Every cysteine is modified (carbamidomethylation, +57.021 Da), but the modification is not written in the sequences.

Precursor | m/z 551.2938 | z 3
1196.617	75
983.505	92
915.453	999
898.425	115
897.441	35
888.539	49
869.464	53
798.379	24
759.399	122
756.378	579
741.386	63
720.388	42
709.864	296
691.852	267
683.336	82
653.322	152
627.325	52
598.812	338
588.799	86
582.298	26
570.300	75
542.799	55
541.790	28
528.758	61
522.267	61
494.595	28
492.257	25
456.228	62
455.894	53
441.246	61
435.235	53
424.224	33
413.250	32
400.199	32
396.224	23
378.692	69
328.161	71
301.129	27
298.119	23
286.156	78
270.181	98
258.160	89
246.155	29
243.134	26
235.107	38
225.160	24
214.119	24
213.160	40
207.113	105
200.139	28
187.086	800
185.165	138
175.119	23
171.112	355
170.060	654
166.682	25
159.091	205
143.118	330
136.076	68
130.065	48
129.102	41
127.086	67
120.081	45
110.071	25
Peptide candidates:
1. AVVWGGVNIPHSPYR (prob. 99%)
PTMs: none
Chemical formula: C77H114N22O19
Error: -2.1 ppm
Share of listed intensity explained: 40%
From protein: Filamin-B (FLNB, O75369)
Organism: Homo sapiens
Observed mass: 1650.860 Da
Residues the ladder does not order: A1-V2, P10-H11, P13-Y14
Fragment annotation: 110.07 = Imm-H; 136.08 = Imm-Y; 143.12 = a2; 159.09 = Imm-W; 171.11 = b2; 175.12 = y1; 214.12 = internal GGV; 270.18 = b3; 301.13 = internal WGG; 328.16 = internal GGVN; 378.69 = y6(2+); 400.20 = internal VWGG; 435.24 = y3; 492.26 = y8(2+); 494.60 = y13(3+); 522.27 = y4; 541.79 = y9(2+); 570.30 = b6; 598.81 = y11(2+); 683.34 = y12-NH3(2+); 691.85 = y12(2+); 741.39 = y13(2+); 756.38 = y6; 869.46 = y7; 983.51 = y8; 1196.62 = y11

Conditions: Material from Homo sapiens was analysed. Experimental condition: clinical group: histologically normal; time: adult; material: liver; extract: SDS-PAGE gel protein fractionation; method: gel fractionation, LTQ Orbitrap Velos; fraction: 08. Fragmentation was done with HCD.